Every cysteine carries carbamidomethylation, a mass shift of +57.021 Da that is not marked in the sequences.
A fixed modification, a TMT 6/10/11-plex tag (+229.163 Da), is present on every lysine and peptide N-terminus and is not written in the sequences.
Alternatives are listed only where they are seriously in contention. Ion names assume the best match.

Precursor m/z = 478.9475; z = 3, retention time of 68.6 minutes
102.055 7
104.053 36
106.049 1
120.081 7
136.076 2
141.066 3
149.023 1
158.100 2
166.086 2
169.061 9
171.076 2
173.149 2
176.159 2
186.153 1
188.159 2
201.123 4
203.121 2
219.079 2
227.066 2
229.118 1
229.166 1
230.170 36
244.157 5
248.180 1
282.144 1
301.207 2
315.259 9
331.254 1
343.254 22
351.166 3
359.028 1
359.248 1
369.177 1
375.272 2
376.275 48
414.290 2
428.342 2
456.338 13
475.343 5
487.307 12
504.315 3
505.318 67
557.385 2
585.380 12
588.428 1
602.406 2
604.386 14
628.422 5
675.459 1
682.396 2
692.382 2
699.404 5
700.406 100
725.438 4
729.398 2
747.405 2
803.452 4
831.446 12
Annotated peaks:
376.275  y1 +K
505.318  y2 +E
604.386  y3 +V
343.254  b1 +L
456.338  b2 +L
585.380  b3 +E
700.406  b4 +D
831.446  b5 +M
359.248  y1-NH3
487.307  y2-H2O
244.157  y2-H2O++
682.396  b4-H2O
315.259  a1
428.342  a2
557.385  a3
803.452  a5
201.123  internal VE-CO
229.118  internal VE
102.055  immonium E
104.053  immonium M
230.170  tag ion
Ranked matches:
* LLEDMVEK [99%]
Modifications: only the fixed ones
Calculated mass: 1433.8205 Da
Precursor error: +0.1 ppm
Matched intensity: 82%
Bonds covered: 7 of 7
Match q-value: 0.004
From protein: Mammaglobin-B (SCGB2A1, O75556)
Residues: 24-31
Protein's organism: Homo sapiens

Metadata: Organism: Homo sapiens. Cross-sectional case-control study comparing the corneal stroma proteome of eyes with low versus high myopia, using lenticules removed during small incision lenticule extraction surgery. Nine eyes per group were pooled into three mixtures per group, labelled with TMT and analysed together in one multiplex split into fractions; key proteins were validated by PRM. Sample details: run type: fraction series; material: corneal stroma tissue (surgical lenticule); clinical group: myopia; tmt channels: low myopia (3 pools) and high myopia (3 pools); fraction: fraction 5. Protease: trypsin. Instrument: Q Exactive, HCD.